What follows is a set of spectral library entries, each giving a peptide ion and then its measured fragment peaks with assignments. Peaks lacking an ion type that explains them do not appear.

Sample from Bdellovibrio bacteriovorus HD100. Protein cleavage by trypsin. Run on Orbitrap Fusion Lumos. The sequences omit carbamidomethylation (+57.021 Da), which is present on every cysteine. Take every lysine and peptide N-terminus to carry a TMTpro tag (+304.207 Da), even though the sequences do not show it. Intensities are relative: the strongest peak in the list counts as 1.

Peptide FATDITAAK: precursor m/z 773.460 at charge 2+
305.2142,0.23 cleaved tag
424.2874,0.19 a1
451.3196,0.57 y1
452.2828,0.54 b1
495.3242,0.05 a2
522.3567,0.45 y2
523.3201,0.28 b2
593.3935,0.36 y3
624.3679,0.17 b3
694.4413,0.46 y4
721.3805,0.03 b4-H2O
739.3941,1.00 b4
764.4529,0.12 parent-H2O^2+
807.5249,0.36 y5
824.4843,0.07 a5
852.4775,0.43 b5
922.5534,0.16 y6
935.5183,0.08 b6-H2O
953.5249,0.35 b6
1006.5502,0.14 b7-H2O
1023.5999,0.21 y7
1024.5631,0.31 b7
1094.6376,0.26 y8
1095.5992,0.31 b8
Probability correct: 99%